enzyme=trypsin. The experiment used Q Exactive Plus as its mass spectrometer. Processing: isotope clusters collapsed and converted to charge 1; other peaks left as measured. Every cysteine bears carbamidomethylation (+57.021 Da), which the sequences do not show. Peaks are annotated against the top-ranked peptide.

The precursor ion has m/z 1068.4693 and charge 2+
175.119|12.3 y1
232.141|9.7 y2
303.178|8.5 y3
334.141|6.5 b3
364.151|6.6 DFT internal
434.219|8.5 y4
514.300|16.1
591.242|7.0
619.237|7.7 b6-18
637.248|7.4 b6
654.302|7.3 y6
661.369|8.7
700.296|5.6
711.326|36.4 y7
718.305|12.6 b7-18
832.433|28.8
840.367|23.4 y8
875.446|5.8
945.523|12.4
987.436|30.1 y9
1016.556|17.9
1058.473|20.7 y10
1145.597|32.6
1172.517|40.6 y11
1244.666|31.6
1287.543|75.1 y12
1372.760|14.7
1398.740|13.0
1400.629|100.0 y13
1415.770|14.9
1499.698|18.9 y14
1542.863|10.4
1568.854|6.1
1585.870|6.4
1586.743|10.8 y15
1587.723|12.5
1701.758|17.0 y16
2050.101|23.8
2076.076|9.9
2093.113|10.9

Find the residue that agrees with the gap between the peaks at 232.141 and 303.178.
The observed gap, 71.037, agrees with the residue mass of alanine (A), 71.037.

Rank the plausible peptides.
- ADFTDSVIDNAFEGGYMAGR | secure, 99%